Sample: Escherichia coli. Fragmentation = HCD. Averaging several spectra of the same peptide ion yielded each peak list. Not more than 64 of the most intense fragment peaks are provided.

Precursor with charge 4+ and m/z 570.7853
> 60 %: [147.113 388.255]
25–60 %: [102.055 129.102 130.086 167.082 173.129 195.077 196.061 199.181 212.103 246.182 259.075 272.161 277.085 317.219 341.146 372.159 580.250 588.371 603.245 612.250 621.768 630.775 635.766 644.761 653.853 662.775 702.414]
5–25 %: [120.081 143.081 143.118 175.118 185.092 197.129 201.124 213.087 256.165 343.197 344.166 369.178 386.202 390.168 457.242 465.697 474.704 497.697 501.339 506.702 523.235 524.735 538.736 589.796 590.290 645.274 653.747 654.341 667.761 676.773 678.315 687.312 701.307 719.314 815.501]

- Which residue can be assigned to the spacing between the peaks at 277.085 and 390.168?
  They sit 113.083 apart, and that matches leucine or isoleucine (L/I) (residue mass 113.084).

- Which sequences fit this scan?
  EM(ox)LIADGIDPNELLNSLAAVK and a potassium ion in place of a proton (+37.956 Da), position not fixed by the fragments, 0.99

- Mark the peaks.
  102.055 is a1, 129.102 is y1-H2O, 130.086 is y1-NH3, 147.113 is y1, 213.087 is b2-CH4SO, 246.182 is y2, 256.165 is int LAA, 259.075 is b2-H2O, 272.161 is int SLA, 277.085 is b2, 317.219 is y3, 341.146 is int PNE, 343.197 is y7-NH3 2+, 372.159 is b3-H2O, 386.202 is int NSLA, 388.255 is y4, 390.168 is b3, 501.339 is y5, 588.371 is y6, 702.414 is y7, 815.501 is y8

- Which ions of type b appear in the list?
  b2 and b3.